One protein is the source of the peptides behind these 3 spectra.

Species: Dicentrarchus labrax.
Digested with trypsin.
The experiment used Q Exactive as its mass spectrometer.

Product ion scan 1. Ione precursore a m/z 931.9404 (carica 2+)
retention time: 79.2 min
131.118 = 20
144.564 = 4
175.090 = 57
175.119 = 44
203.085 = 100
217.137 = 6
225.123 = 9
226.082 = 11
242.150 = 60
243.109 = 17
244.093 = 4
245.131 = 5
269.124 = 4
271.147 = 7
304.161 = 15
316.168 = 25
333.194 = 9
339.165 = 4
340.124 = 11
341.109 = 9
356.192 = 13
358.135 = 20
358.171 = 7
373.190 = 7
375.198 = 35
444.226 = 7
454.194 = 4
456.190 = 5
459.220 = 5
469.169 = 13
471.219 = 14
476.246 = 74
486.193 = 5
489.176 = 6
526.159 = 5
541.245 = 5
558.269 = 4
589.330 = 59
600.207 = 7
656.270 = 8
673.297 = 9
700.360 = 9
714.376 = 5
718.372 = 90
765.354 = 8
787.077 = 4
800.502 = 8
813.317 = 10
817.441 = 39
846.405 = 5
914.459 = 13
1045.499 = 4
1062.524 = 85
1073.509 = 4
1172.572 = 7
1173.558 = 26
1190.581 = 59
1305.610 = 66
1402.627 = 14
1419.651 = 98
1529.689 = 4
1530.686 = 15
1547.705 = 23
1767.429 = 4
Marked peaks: b2 (203.085); y12 (1419.651); y6 (718.372); y9 (1062.524); y4 (476.246); y11 (1305.610); internal-LQ (242.150); y5 (589.330); y10 (1190.581); a2 (175.090); y1 (175.119); y7 (817.441); y3 (375.198); y10-17 (1173.558); b3 (316.168); y13 (1547.705); internal-QND (358.135); internal-QN (243.109); y13-17 (1530.686); y2 (304.161); internal-LQND (471.219); y12-17 (1402.627); y8-17 (914.459); internal-LQN (356.192); y6-18 (700.360); b6 (673.297); y13-18^2 (765.354); b6-17 (656.270); y10-18 (1172.572); internal-MLQ (373.190); b4 (444.226); y3-17 (358.171); internal-ML-28 (217.137); internal-NDQM (489.176); internal-ML (245.131); y4-17 (459.220); b5-17 (541.245); internal-QNDQ (486.193); y9-17 (1045.499); b5 (558.269); y13-18 (1529.689); internal-DQ (244.093)
ID: AMLQNDQMNVELTAER - 99%

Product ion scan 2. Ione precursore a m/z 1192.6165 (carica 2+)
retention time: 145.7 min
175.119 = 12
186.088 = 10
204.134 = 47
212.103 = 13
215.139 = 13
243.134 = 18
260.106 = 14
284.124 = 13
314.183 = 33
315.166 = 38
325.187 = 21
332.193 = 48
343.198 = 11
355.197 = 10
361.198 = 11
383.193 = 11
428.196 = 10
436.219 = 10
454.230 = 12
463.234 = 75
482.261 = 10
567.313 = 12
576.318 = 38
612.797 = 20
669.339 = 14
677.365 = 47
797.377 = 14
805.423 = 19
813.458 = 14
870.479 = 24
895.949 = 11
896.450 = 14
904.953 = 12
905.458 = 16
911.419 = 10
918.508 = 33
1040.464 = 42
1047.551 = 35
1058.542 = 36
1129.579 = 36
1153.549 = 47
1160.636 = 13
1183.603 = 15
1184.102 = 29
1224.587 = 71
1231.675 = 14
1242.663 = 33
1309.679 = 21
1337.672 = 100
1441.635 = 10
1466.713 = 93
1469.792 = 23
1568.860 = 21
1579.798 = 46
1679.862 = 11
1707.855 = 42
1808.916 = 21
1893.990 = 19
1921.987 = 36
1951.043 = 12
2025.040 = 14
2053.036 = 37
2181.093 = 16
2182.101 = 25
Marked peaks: b12 (1337.672); b13 (1466.713); y4 (463.234); b11 (1224.587); y3 (332.193); y2 (204.134); b10 (1153.549); y6 (677.365); b14 (1579.798); b15 (1707.855); b9 (1040.464); y3-17 (315.166); y5 (576.318); b18 (2053.036); b17 (1921.987); y9 (1047.551); y3-18 (314.183); y8 (918.508); parent-17^2 (1184.102); b19 M+1 (2182.101); a12 (1309.679); b16 (1808.916); internal-LQT-18 (325.187); b11^2 (612.797); a17 (1893.990); y7 (805.423); internal-LE (243.134); b16^2 M+1 (905.458); b19 (2181.093); parent-18^2 (1183.603); internal-MQ (260.106); b12^2 (669.339); y11 (1231.675); b16-17^2 (896.450); b7 (797.377); a18 (2025.040); internal-TL (215.139); y10 (1160.636); b16^2 (904.953); internal-LQT (343.198); a15 (1679.862); b16-18^2 (895.949); b8 (911.419); internal-QG (186.088)
ID: [-17.0265]-QALESERNELAIELQTLMQGK - 90%

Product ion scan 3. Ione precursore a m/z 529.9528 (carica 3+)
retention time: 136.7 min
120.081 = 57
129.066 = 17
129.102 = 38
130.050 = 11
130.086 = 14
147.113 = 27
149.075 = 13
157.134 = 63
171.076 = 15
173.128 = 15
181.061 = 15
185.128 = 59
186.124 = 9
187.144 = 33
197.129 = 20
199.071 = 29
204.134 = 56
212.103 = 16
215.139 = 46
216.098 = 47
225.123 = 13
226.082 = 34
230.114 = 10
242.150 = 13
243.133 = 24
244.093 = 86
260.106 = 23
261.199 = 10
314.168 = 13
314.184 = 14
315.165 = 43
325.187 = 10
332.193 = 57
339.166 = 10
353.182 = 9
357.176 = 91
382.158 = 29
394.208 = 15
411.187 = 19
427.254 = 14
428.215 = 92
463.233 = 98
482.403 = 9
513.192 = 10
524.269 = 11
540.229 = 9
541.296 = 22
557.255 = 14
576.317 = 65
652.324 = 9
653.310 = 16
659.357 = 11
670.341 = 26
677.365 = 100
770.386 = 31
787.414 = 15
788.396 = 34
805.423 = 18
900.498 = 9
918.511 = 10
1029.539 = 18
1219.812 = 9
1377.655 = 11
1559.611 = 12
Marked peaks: y6 (677.365); y4 (463.233); b4 (428.215); b3 (357.176); b2 (244.093); y5 (576.317); internal-LA-28 (157.134); internal-LA (185.128); y3 (332.193); y2 (204.134); a2 (216.098); internal-TL (215.139); y3-17 (315.165); y1-18 (129.102); y7-17 (788.396); b2-18 (226.082); internal-TL-28 (187.144); y1 (147.113); b6 (670.341); internal-EL (243.133); internal-MQ (260.106); b5 (541.296); internal-TL-18 (197.129); b4-17 (411.187); y7 (805.423); y9-18 (1029.539); b6-17 (653.310); internal-QT-18 (212.103); y7-18^2 (394.208); y7-18 (787.414); internal-ELAI (427.254); y3-18 (314.184); y1-17 (130.086); internal-ELA (314.168); internal-LQ (242.150); internal-EL-18 (225.123); y6-18 (659.357); y8 (918.511); internal-QT (230.114); b3-18 (339.166); y8-18 (900.498); y2-18 (186.124); b6-18 (652.324)
ID: NELAIELQTLMQGK - 99%

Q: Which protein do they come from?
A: Myosin-9 (LOC127357124, A0A8C4IEE6).